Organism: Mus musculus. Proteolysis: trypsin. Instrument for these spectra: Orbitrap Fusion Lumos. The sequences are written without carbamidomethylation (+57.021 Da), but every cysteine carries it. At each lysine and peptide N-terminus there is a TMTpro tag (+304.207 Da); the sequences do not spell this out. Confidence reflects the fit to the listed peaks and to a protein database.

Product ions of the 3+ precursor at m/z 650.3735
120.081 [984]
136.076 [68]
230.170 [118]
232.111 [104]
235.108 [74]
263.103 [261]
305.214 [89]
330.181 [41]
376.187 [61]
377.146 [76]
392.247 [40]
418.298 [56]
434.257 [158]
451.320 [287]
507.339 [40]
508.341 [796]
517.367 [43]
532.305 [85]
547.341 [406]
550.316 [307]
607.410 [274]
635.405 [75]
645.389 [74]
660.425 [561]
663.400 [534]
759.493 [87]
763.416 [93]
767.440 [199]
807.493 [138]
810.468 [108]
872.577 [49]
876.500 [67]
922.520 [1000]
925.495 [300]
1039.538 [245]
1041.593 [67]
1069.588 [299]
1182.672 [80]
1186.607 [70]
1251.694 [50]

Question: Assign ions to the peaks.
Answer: 451.320 = y1, 508.341 = y2, 607.410 = y3, 767.440 = y4, 434.257 = b1, 547.341 = b2, 660.425 = b3, 807.493 = b4, 922.520 = b5, 1069.588 = b6, 1182.672 = b7, 1041.593 = a6, 235.108 = int FD-CO, 263.103 = int FD, 376.187 = int IFD, 120.081 = imm. F, 305.214 = whole tag

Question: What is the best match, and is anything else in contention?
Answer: EIIFDFLCVGK (99%)